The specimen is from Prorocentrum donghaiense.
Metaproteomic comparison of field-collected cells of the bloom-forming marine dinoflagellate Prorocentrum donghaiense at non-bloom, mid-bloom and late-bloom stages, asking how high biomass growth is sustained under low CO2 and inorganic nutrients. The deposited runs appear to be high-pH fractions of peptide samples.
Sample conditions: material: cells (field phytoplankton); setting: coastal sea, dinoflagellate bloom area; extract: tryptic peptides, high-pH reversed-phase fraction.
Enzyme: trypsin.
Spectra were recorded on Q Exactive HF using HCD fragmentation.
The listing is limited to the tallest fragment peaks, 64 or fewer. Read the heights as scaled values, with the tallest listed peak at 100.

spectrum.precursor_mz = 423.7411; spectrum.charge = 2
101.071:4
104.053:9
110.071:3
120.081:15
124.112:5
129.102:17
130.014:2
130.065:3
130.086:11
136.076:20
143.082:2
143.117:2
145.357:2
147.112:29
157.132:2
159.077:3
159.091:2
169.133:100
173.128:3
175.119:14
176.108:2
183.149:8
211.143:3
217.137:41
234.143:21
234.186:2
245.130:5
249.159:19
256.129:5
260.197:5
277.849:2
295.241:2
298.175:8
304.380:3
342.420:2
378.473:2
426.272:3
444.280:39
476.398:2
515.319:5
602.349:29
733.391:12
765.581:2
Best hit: LMSAPLSK
Posterior probability: 95%
Modifications: none; Monoisotopic mass: 845.4681 Da; Mass error: -0.5 ppm; Bonds covered: 6 of 7; Measured neutral mass: 845.468 Da
Annotation: imm. M at 104.053, y1-H2O+ at 129.102, y1-NH3+ at 130.086, y1+ at 147.112, SA internal at 159.077, PL-CO internal at 183.149, PL internal at 211.143, a2+ at 217.137, y2+ at 234.143, b2+ at 245.130, y5-H2O++ at 249.159, SAP internal at 256.129, PLS internal at 298.175, y4-H2O+ at 426.272, y4+ at 444.280, y5+ at 515.319, y6+ at 602.349, y7+ at 733.391